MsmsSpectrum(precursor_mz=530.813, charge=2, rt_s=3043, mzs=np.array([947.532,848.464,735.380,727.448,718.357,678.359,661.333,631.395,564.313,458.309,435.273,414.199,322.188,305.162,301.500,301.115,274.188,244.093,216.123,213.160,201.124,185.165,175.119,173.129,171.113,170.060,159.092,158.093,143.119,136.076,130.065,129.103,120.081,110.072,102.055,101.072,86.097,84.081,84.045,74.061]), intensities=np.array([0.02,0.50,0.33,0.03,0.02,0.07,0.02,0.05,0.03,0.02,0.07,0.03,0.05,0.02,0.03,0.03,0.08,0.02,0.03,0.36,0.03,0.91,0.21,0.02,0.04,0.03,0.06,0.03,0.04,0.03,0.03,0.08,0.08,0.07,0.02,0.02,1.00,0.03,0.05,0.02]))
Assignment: LVLGNEIFR 0.99
Modifications: none | Molecular formula: C49H81N13O13 | Intensity explained: 86% | Cleavages seen: 8 of 8 | Protein's organism: Streptomyces peucetius | Order not shown by the fragments: none
Fragment matches:
imm. E-H2O	84.045
imm. L/I	86.097
imm. E	102.055
imm. F	120.081
internal-LG-CO	143.119
y1-NH3	158.093
internal-LG	171.113
y1	175.119
a2	185.165
b2	213.160
internal-NE	244.093
internal-GNE	301.115
y2-NH3	305.162
y2	322.188
internal-LGNE	414.199
y3	435.273
y4	564.313
y5-NH3	661.333
y5	678.359
y6-NH3	718.357
y6	735.380
y7	848.464
y8	947.532

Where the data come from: The specimen is from Streptomyces peucetius subsp. caesius. Digestion was done with trypsin. Precursors were fragmented using HCD; instrument: Q Exactive HF.